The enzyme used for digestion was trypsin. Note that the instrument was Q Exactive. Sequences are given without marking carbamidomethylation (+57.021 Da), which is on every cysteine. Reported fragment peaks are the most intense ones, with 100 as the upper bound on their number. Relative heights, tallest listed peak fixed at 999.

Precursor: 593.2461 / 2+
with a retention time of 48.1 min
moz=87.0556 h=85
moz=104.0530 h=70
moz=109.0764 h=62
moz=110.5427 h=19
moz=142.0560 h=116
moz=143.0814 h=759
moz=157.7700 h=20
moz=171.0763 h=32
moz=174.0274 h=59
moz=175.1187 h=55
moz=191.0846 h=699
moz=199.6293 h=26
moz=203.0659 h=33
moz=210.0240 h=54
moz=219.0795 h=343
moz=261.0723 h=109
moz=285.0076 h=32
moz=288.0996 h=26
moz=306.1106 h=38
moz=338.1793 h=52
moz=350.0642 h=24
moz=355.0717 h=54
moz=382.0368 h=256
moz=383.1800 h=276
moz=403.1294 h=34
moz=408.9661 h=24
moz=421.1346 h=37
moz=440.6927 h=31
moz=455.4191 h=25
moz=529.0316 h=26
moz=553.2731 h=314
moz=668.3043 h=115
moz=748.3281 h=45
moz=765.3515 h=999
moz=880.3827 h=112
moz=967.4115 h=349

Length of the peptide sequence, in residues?
10 residues in total.

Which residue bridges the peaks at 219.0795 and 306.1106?
Delta = 87.0311; match: serine (S) (residue mass 87.0320).

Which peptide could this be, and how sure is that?
* SMSDPDSQYR | 99%

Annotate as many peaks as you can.
104.05 -> immonium M, 175.12 -> y1, 191.08 -> a2, 203.07 -> SD internal, 219.08 -> b2, 288.10 -> b3-H2O, 306.11 -> b3, 338.18 -> y2, 383.18 -> y6++, 403.13 -> b4-H2O, 421.13 -> b4, 440.69 -> y7++, 553.27 -> y4, 668.30 -> y5, 748.33 -> y6-NH3, 765.35 -> y6, 880.38 -> y7, 967.41 -> y8

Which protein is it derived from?
Pyruvate dehydrogenase E1 component subunit alpha (C3747_2g671, O96865, Trypanosoma cruzi), residues 284 to 293; number of other genes with the same peptide: 4.

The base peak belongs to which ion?
At m/z 765.3515 the ion is y6, which denotes the last 6 residues (PDSQYR), charge 1+.

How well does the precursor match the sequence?
m/z calculated: 593.2457. Resulting error: +0.7 ppm.

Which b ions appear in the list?
b2, b3 and b4.